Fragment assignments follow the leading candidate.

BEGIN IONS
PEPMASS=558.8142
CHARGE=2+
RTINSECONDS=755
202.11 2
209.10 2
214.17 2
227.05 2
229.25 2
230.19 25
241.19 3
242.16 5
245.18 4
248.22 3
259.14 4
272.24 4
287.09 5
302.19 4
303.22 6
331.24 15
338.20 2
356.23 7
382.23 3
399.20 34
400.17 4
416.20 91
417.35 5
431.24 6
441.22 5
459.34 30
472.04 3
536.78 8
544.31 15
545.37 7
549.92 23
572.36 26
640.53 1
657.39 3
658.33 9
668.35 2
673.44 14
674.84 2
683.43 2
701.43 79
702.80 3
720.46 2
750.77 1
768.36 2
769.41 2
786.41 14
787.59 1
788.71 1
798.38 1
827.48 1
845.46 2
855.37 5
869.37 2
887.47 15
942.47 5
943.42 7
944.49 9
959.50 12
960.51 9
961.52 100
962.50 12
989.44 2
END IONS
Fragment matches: {"y4": 416.20, "y6 +IE": 658.33, "y7 +Q": 786.41, "b1 +[TMT6plex]-T": 331.24, "b2 +Q": 459.34, "b3 +I": 572.36, "b4 +E": 701.43, "b6 +PG": 855.37, "b7 +S": 942.47, "y2-NH3": 245.18, "y3-NH3": 302.19, "y4-NH3": 399.20, "y7-NH3": 769.41, "b2-H2O": 441.22, "b4-H2O": 683.43, "a1": 303.22, "a2": 431.24, "a3": 544.31, "a4": 673.44, "precursor-H2O²⁺": 549.92, "y4-NH3 iso1": 400.17, "y4 iso1": 417.35, "y7 iso1": 787.59}
Top candidate: [TMT6plex]-TQIEPGSR [99%]
PTMs: a TMT 6/10/11-plex tag on the N-terminus
Monoisotopic mass: 1115.6138 Da
Mass error: +0.1 ppm
Share of listed intensity explained: 59%
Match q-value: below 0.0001
Protein match: Peptidyl-tRNA hydrolase 2, mitochondrial (Ptrh2, Q8R2Y8)
Protein positions: 151-158
Protein's organism: Mus musculus

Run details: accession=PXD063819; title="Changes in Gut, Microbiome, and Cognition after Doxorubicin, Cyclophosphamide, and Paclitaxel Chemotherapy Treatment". Sampled organism(s): Mus musculus. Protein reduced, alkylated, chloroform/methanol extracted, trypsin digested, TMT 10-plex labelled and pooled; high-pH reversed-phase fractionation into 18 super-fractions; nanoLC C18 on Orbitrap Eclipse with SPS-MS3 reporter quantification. Digestion: trypsin. Instrument for these spectra: Orbitrap Eclipse. MS2 resolution: low (0.5 m/z tolerance).